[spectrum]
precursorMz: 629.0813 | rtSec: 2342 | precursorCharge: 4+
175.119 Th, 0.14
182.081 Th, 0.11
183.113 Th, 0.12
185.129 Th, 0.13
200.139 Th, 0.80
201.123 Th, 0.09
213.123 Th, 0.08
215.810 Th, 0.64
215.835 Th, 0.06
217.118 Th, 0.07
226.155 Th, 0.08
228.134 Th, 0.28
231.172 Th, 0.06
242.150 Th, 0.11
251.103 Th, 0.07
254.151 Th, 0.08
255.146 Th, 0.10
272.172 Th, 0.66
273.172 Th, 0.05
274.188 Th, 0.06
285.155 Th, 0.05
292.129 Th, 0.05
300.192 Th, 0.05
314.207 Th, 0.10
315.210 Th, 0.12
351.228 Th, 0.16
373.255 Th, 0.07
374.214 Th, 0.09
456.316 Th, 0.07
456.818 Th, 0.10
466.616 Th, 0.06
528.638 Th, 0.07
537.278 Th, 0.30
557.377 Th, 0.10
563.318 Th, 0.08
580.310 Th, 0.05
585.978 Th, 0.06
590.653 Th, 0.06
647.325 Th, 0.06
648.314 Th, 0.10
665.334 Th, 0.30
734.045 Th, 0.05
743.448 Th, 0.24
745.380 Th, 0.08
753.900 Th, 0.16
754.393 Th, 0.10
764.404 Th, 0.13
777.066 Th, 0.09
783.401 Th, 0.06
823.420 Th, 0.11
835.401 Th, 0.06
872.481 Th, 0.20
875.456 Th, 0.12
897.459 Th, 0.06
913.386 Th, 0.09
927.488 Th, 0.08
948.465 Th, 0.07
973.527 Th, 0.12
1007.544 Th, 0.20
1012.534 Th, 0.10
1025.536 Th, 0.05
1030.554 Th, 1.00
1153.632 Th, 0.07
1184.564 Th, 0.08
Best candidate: ALEWIRTHPPKQEYVQYQAR (0.90)
PTMs: none
Elemental formula: C115H173N33O31
Explained intensity: 20%
Bonds covered: 9 of 19
Organism: Hermetia illucens
Neutral mass: 2512.296 Da
Stretches of unproven order: A1-L2, W4-H8, P9-K11, Q12-Y14, Q18-A19
Marked peaks: 175.119 y1; 185.129 b2; 374.214 y3; 537.278 y4; 580.310 PPKQE internal; 648.314 y5-17; 665.334 y5; 734.045 y17^3+; 745.380 y12-17^2+; 764.404 y6; 777.066 y18^3+; 875.456 b14^2+; 1007.544 b8; 1184.564 y9
Probably mixed in: NIGTEGEAIVVR [z=2] - 228.134 b2; 274.188 y2; 285.155 b3; 373.255 y3; 557.377 y5; 872.481 y8; 973.527 y9; 1030.554 y10

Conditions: The analysed material came from Hermetia illucens. The sample: material: whole larvae; time: fifth-instar larvae, 24 h after challenge; treatment: untreated control; extract: 8 M urea lysate, ultrafiltration filtrate (peptides). No protease digestion was performed before the peptides were measured. The spectra come from Q Exactive HF-X, and fragmentation was by HCD.